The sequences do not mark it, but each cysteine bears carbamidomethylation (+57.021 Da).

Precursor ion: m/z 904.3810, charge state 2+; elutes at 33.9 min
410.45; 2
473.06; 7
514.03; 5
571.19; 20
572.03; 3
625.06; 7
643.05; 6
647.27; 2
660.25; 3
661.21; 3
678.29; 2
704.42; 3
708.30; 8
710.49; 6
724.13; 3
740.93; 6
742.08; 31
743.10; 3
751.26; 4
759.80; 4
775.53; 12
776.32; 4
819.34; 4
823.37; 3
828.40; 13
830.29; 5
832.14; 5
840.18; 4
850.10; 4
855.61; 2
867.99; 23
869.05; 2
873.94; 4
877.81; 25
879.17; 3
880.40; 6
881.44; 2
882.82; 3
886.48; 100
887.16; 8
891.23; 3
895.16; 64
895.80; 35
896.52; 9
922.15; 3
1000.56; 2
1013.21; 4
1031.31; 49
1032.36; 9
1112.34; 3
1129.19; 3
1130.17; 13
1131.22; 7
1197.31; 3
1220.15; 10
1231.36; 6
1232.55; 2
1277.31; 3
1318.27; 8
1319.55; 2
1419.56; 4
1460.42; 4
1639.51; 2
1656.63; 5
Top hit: QEMTSTVYCHGGGSCK(+6)
Certainty: 0.99
Other candidates: n/a
Modified residues: a heavy SILAC label on K16
Error: +2.4 ppm
Intensity explained: 47%
Protein match: Unconventional myosin-X (Myo10, F8VQB6)
Position in protein: 1702-1717
Observed mass: 1806.747 Da
Stretches of unproven order: G12-C15
Assigned peaks:
- 473.06: b4-NH3
- 514.03: y5
- 571.19: y6
- 572.03: y6 M+1
- 678.29: b6
- 708.30: y7
- 775.53: y14++
- 828.40: b15++
- 840.18: y15++
- 850.10: y8-H2O
- 867.99: y8
- 869.05: y8 M+1
- 895.16: p-H2O++
- 922.15: b8-H2O
- 1013.21: y9-H2O
- 1031.31: y9
- 1032.36: y9 M+1
- 1112.34: y10-H2O
- 1130.17: y10
- 1131.22: y10 M+1
- 1220.15: b10-NH3
- 1231.36: y11
- 1232.55: y11 M+1
- 1277.31: b11-NH3
- 1318.27: y12
- 1419.56: y13

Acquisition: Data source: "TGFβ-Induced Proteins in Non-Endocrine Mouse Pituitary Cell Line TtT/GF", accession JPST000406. Biological source: Mus musculus. Experimental condition: strain: TtT/GF; material: cultured cells; silac mix: vehicle (light) and SB431542 TGFβ receptor I inhibitor (heavy); fraction: fraction 14. Peptides were produced with trypsin as the protease. MS used: LTQ Orbitrap. Expect fragment mass errors of up to 0.5 m/z.